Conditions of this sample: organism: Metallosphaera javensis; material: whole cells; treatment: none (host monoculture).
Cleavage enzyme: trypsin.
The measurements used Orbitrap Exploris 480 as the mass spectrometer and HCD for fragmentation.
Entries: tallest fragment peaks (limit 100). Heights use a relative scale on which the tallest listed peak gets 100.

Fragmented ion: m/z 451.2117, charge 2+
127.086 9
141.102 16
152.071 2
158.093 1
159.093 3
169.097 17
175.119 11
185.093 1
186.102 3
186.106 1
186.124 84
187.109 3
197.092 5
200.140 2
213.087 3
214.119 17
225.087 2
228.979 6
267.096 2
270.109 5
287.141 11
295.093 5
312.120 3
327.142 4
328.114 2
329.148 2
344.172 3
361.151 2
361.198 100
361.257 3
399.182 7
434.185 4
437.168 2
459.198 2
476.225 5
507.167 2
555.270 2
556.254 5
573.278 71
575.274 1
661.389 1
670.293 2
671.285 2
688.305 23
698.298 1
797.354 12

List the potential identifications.
NVDPDWR [99%]

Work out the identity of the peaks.
y1-NH3 (158.09), imm W (159.09), y1 (175.12), int. DP-CO (185.09), a2 (186.12), b2-NH3 (197.09), int. DP (213.09), b2 (214.12), y4^2+ (287.14), b3-NH3 (312.12), int. DPD (328.11), b3 (329.15), y2-NH3 (344.17), y2 (361.20), y3-NH3 (459.20), y3 (476.23), y4-H2O (555.27), y4-NH3 (556.25), y4 (573.28), y5-H2O (670.29), y5-NH3 (671.29), y5 (688.31)

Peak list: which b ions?
b2 and b3.

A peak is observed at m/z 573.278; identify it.
m/z 573.278 is due to y4, that is, the last 4 residues (PDWR), charge 1+.